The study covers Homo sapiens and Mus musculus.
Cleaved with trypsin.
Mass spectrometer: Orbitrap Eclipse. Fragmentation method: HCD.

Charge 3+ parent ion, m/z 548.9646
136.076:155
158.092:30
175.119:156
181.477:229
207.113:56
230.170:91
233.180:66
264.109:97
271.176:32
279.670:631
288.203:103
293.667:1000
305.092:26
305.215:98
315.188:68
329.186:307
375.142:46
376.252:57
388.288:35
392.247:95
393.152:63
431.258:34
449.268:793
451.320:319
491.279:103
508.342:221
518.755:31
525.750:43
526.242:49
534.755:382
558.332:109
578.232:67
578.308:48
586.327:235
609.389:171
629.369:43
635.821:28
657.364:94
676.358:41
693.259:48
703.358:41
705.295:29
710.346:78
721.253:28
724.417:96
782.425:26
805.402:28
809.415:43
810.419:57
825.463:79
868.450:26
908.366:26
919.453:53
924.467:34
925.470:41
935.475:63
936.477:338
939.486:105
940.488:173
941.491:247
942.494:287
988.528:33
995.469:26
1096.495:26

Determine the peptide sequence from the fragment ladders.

The neutral mass is 1643.872 Da for the 3+ precursor at m/z 548.9646.

y series | from C-terminus | start H2O + H+ (19.018):
y1 451.320: +432.302 = K(+304.21)
y2 508.342: +57.022 = G
y3 609.389: +101.047 = T
y4 724.417: +115.028 = D
y5 825.463: +101.046 = T
y6 988.528: +163.065 = Y
Difference between MH+ and the last y ion: 656.35 = a stretch that the mass alone does not identify

b series | from N-terminus | start H+ (1.007):
b1 392.247: +391.240 = S with the terminal +304.21
b2 449.268: +57.021 = G
b3 586.327: +137.059 = H
b4 657.364: +71.037 = A

Matched to [+304.2071]-SGHAYTDTGK[+304.2071], 1643.876 Da calc.

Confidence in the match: firm
Peaks accounted for:
451.320	y1
508.342	y2
609.389	y3
724.417	y4
825.463	y5
988.528	y6
392.247	b1
449.268	b2
586.327	b3
293.667	b3++
657.364	b4
329.186	b4++
518.755	b7++
431.258	b2-H2O
558.332	a3
629.369	a4
136.076	Y immonium
305.215	intact tag